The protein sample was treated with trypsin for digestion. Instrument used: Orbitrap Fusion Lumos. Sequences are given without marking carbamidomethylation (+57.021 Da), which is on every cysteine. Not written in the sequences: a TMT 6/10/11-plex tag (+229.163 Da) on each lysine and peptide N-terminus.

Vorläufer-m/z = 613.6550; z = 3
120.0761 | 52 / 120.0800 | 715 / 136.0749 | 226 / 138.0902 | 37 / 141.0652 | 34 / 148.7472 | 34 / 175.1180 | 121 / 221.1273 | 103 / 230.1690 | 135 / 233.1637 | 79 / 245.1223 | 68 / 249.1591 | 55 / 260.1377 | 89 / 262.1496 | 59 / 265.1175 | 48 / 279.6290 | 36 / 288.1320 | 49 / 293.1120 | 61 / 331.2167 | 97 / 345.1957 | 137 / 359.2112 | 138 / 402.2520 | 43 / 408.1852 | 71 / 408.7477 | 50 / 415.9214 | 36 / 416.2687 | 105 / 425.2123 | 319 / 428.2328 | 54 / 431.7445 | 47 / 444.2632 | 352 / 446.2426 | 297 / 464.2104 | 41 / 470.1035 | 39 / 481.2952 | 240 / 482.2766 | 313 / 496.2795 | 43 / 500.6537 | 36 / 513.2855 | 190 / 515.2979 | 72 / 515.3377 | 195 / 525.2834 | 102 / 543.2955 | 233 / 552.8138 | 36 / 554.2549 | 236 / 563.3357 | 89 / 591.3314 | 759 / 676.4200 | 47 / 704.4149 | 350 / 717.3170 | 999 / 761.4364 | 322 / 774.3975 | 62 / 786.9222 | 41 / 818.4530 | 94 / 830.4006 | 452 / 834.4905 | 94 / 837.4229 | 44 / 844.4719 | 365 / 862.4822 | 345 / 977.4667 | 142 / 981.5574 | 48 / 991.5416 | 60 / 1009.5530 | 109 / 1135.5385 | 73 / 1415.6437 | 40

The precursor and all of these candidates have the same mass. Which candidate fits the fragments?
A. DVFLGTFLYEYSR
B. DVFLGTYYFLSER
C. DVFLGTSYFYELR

Candidate A: DVFLGTFLYEYSR.

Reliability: firm
Peak annotations:
| m/z | ion |
|---|---|
| 120.08 | F immonium |
| 136.07 | Y immonium |
| 175.12 | y1 |
| 230.17 | tag ion |
| 245.12 | y2-NH3 |
| 262.15 | y2 |
| 265.12 | internal YE-CO |
| 293.11 | internal YE |
| 345.20 | b1 |
| 408.19 | y3-NH3 |
| 416.27 | a2 |
| 425.21 | y3 |
| 444.26 | b2 |
| 554.25 | y4 |
| 563.34 | a3 |
| 591.33 | b3 |
| 676.42 | a4 |
| 704.41 | b4 |
| 717.32 | y5 |
| 761.44 | b5 |
| 830.40 | y6 |
| 834.49 | a6 |
| 844.47 | b6-H2O |
| 862.48 | b6 |
| 977.47 | y7 |
| 981.56 | a7 |
| 991.54 | b7-H2O |
| 1009.55 | b7 |
| 1135.54 | y9 |